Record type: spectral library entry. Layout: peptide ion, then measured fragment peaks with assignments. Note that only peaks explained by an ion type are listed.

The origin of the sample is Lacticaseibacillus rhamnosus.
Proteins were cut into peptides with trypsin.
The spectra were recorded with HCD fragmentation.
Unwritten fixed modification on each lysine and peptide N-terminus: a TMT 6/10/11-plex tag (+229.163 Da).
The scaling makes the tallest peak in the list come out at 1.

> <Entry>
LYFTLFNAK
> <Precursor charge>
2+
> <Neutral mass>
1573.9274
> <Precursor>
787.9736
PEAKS
230.170 ... 1.00 [tag ion]
343.254 ... 0.51 [b1]
506.317 ... 0.43 [b2]
376.276 ... 0.43 [y1]
1232.688 ... 0.34 [y8]
1069.628 ... 0.30 [y7]
315.260 ... 0.30 [a1]
754.435 ... 0.29 [b4]
708.424 ... 0.28 [y4]
561.356 ... 0.24 [y3]
447.313 ... 0.22 [y2]
867.524 ... 0.19 [b5]
821.513 ... 0.17 [y5]
653.382 ... 0.16 [b3]
1014.580 ... 0.15 [b6]
923.556 ... 0.15 [y6 iso1]
779.463 ... 0.15 [precursor-NH3++]
922.561 ... 0.14 [y6]
1199.663 ... 0.12 [b8]
//
Match confidence: 99%

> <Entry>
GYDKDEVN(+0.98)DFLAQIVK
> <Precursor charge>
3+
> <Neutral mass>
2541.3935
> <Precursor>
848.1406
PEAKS
690.858 ... 1.00 [b8++]
475.344 ... 0.69 [y2]
376.276 ... 0.57 [y1]
748.371 ... 0.55 [b9++]
230.170 ... 0.49 [tag ion]
821.902 ... 0.43 [b10++]
519.290 ... 0.39 [b5++]
978.498 ... 0.34 [b13++ iso1]
633.342 ... 0.33 [b7++]
787.527 ... 0.31 [y5]
913.967 ... 0.28 [b12++]
878.443 ... 0.28 [b11++]
565.280 ... 0.28 [b3]
1162.709 ... 0.27 [y8]
977.991 ... 0.23 [b13++]
//
Match confidence: 99%